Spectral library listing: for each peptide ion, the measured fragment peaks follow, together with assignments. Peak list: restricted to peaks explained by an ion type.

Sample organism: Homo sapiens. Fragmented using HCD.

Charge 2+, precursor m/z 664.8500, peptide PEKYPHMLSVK
110.070 6 imm H
129.102 47 y(1)-H2O
130.086 7 y(1)-NH3
147.112 10 y(1)
199.107 38 a(2)
227.103 41 b(2)
235.117 7 PH internal
246.180 10 y(2)
355.197 9 b(3)
446.296 10 y(4)
500.247 12 b(4)-H2O
518.261 51 b(4)
577.334 14 y(5)
811.445 100 y(7)
974.508 34 y(8)
1102.602 30 y(9)
Certainty: 90%

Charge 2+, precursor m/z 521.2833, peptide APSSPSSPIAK
129.102 8 y(1)-H2O
130.086 3 y(1)-NH3
141.102 41 a(2)
147.076 2 SS-CO internal
147.113 7 y(1)
157.097 8 PS-CO internal
167.082 5 PS-H2O internal
169.097 35 b(2)
175.072 4 SS internal
185.092 16 PS internal
200.139 3 y(2)-H2O
218.150 10 y(2)
238.119 8 b(3)-H2O
254.114 16 PSS-H2O internal
256.130 11 b(3)
272.125 10 PSS internal
282.182 3 PIA internal
315.167 5 a(4)
325.151 15 b(4)-H2O
343.162 11 b(4)
350.206 29 y(7)^2
384.717 26 y(8)-H2O^2
393.722 5 y(8)^2
428.232 6 y(9)-H2O^2
428.288 22 y(4)
476.759 2 y(10)-H2O^2
482.265 4 PSSPI internal
485.765 57 y(10)^2
512.279 3 precursor-H2O^2
515.320 9 y(5)
553.297 6 PSSPIA internal
602.352 12 y(6)
681.394 3 y(7)-H2O
699.404 100 y(7)
768.429 4 y(8)-H2O
786.435 44 y(8)
855.462 5 y(9)-H2O
873.468 89 y(9)
970.526 6 y(10)
Certainty: 99%

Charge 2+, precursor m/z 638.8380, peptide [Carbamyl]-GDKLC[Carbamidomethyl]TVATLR
101.035 5 b(1)
112.087 3 imm R-NH3
157.109 3 y(1)-H2O
158.092 4 y(1)-NH3
175.119 33 y(1)
187.144 6 TL-CO internal
215.139 3 TL internal
216.061 3 b(2)
244.129 18 DK internal
271.176 4 y(2)-NH3
274.122 3 LC[Carbamidomethyl] internal
288.202 5 y(2)
326.145 8 b(3)-H2O
344.156 7 b(3)
357.214 3 DKL internal
361.154 3 C[Carbamidomethyl]TV internal
372.225 4 y(3)-NH3
389.251 7 y(3)
429.244 4 a(4)
439.229 17 b(4)-H2O
440.213 10 b(4)-NH3
443.262 3 y(4)-NH3
457.240 11 b(4)
460.288 18 y(4)
531.311 9 y(9)^2
559.355 16 y(5)
660.403 32 y(6)
802.419 5 y(7)-H2O
803.412 4 y(7)-NH3
820.433 100 y(7)
933.516 55 y(8)
Certainty: 99%

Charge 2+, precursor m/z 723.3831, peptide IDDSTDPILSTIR
175.120 20 y(1)
183.149 4 PI-CO internal
201.124 18 a(2)
203.067 9 DS internal
211.145 5 PI internal
229.119 20 b(2)
231.063 4 DD internal
288.203 3 y(2)
318.095 3 DDS internal
389.254 6 y(3)
400.257 7 y(7)^2
419.141 4 DDST internal
431.179 5 b(4)
476.286 21 y(4)
514.221 4 b(5)-H2O
589.370 13 y(5)
629.245 3 b(6)-H2O
647.252 6 b(6)
702.451 7 y(6)
799.507 100 y(7)
914.534 21 y(8)
1015.585 12 y(9)
1102.619 7 y(10)
1217.643 12 y(11)
1332.677 8 y(12)
Certainty: 99%

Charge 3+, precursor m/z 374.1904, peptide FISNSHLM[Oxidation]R
110.072 9 imm H
120.081 100 imm F
175.119 13 y(1)
202.082 13 SN internal
233.165 51 a(2)
254.653 7 y(4)-CH4SO^2
258.156 7 y(2)-CH4SO
286.652 9 y(4)^2
298.168 9 y(5)-CH4SO^2
322.154 5 y(2)
330.168 11 y(5)^2
371.239 14 y(3)-CH4SO
398.706 38 y(7)-CH4SO^2
421.699 6 y(7)-H2O^2
422.194 11 y(7)-NH3^2
430.706 47 y(7)^2
435.236 11 y(3)
455.250 6 y(8)-CH4SO^2
487.248 9 y(8)^2
508.298 11 y(4)-CH4SO
572.297 7 y(4)
595.331 17 y(5)-CH4SO
659.329 12 y(5)
709.373 6 y(6)-CH4SO
796.404 5 y(7)-CH4SO
860.406 4 y(7)
Certainty: 99%